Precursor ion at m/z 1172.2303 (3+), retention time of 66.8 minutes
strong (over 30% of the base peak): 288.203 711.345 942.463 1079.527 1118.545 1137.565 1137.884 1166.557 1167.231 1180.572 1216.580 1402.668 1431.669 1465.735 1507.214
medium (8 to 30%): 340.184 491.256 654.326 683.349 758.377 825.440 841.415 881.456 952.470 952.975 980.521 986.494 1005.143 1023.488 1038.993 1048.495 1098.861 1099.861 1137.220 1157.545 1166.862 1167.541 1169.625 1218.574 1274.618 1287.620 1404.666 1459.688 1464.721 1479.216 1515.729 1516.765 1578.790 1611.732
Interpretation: YPIEH[Carbamidomethyl]GIITNWDDMEKIWHHTFYNELR 15%; alternatively [Carbamidomethyl]-YPIEHGIITNWDDMEKIWHHTFYNELR 10%; alternatively YPIE[Carbamidomethyl]HGIITNWDDMEKIWHHTFYNELR 5%; alternatively anything else 70%
Too few site-determining ions to place the modification firmly.
Peak assignments (top candidate):
y2 288.203
y6 841.415
y7 942.463
y8 1079.527
y9 1216.580
y10 1402.668
y11 1515.729
y11(2+) 758.377
y14(2+) 952.470
b8 980.521
b13 1611.732
b19(2+) 1218.574
b17-NH3(2+) 1048.495
prec-NH3(3+) 1166.557
PIE internal 340.184

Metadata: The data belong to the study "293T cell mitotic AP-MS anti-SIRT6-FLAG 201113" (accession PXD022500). The specimen is from Homo sapiens. Conditions of this sample: strain: HEK293T; material: cells; treatment: paclitaxel (mitotic arrest); time: mitosis; medium: DMEM with 10% fetal bovine serum; extract: anti-FLAG immunoprecipitation, in-gel digest. The peptides result from digestion with trypsin. Acquisition details: instrument Q Exactive HF, fragmentation HCD.